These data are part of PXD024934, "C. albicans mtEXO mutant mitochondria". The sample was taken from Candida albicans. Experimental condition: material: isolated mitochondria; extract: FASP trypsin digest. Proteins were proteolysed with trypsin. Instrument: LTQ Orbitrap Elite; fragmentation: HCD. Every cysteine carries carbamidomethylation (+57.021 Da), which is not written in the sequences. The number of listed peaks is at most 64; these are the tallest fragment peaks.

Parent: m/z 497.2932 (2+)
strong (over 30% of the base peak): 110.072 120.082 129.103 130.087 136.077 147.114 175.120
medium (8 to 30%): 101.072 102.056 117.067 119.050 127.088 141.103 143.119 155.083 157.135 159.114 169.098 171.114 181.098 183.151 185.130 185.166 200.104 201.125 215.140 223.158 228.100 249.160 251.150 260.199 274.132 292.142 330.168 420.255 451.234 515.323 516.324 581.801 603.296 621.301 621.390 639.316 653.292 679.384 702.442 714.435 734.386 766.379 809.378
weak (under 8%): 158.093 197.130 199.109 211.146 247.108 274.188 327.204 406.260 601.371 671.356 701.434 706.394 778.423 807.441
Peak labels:
- 147.114: y1
- 110.072: imm. H
- 129.103: y1-18
- 130.087: y1-17
- 127.088: a2
- 260.199: y2
- 292.142: b3
- 274.132: b3-18
- 621.301: b6
- 734.386: b7
- 702.442: y6
- 330.168: internal IDT
- 420.255: y7^2
- 155.083: b2
- 603.296: b6-18
- 706.394: a7
Best match: GPHIDTLIK
Estimated probability: 98%
Modifications: none | Elemental formula: C45H76N12O13 | Monoisotopic mass: 992.5655 Da | Precursor error: +6.4 ppm | Bond coverage: 5 of 8 | Source protein: Reticulon-like protein (CAALFM_C404800WA, A0A1D8PM53) | Observed mass: 992.572 Da | Specificity: one end was not made by the enzyme